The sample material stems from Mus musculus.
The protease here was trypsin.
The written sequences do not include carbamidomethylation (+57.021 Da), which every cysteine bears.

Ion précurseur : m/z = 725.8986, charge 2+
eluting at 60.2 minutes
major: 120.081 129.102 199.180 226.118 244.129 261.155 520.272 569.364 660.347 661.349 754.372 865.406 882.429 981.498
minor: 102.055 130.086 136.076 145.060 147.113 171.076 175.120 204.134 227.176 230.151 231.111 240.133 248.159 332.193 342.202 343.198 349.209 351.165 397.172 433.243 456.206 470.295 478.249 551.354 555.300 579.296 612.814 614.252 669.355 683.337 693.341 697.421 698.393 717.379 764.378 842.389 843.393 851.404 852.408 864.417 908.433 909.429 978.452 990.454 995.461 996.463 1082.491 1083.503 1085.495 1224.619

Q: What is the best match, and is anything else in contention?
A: LLDKVQAYSTAGGK 0.99

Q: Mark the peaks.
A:
- 147.113: y1
- 204.134: y2
- 261.155: y3
- 332.193: y4
- 433.243: y5
- 520.272: y6
- 683.337: y7
- 754.372: y8
- 882.429: y9
- 981.498: y10
- 555.300: y11^2
- 1224.619: y12
- 612.814: y12^2
- 669.355: y13^2
- 227.176: b2
- 342.202: b3
- 470.295: b4
- 569.364: b5
- 697.421: b6
- 129.102: y1-H2O
- 130.086: y1-NH3
- 244.129: y3-NH3
- 864.417: y9-H2O
- 865.406: y9-NH3
- 660.347: y13-H2O^2
- 551.354: b5-H2O
- 199.180: a2
- 717.379: precursor-NH3^2
- 343.198: int DKV
- 136.076: imm(Y)

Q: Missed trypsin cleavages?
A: 1, located after K4.

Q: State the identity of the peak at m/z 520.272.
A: The ion observed at m/z 520.272 is y6. It represents the last 6 residues (STAGGK), charge 1+.